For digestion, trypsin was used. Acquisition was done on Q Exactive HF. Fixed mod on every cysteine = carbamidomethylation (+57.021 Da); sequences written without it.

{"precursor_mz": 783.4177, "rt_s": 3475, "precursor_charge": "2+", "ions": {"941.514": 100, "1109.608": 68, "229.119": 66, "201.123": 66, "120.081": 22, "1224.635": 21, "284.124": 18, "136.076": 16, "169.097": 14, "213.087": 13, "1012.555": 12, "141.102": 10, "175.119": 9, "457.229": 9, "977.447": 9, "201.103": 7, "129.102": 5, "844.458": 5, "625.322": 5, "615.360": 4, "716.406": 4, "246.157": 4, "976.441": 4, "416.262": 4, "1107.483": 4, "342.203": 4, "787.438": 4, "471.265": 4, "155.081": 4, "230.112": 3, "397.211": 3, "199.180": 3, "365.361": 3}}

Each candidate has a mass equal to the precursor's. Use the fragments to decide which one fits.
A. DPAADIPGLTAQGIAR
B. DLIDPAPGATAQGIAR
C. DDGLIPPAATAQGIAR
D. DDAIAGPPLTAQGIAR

Answer: B (DLIDPAPGATAQGIAR). Matched b and y ions stand at 7 for A, 16 for B, 6 for C and 5 for D.

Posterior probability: 0.99
Interpreted peaks: 141.102 [internal PA-CO], 155.081 [internal PG], 169.097 [internal PA], 175.119 [y1], 201.123 [a2], 213.087 [internal DP], 229.119 [b2], 230.112 [internal GAT], 246.157 [y2], 284.124 [internal DPA], 342.203 [b3], 397.211 [internal IDPA], 416.262 [y4], 457.229 [b4], 471.265 [y10^2+], 615.360 [y6], 625.322 [b6], 716.406 [y7], 787.438 [y8], 844.458 [y9], 941.514 [y10], 1012.555 [y11], 1109.608 [y12], 1224.635 [y13]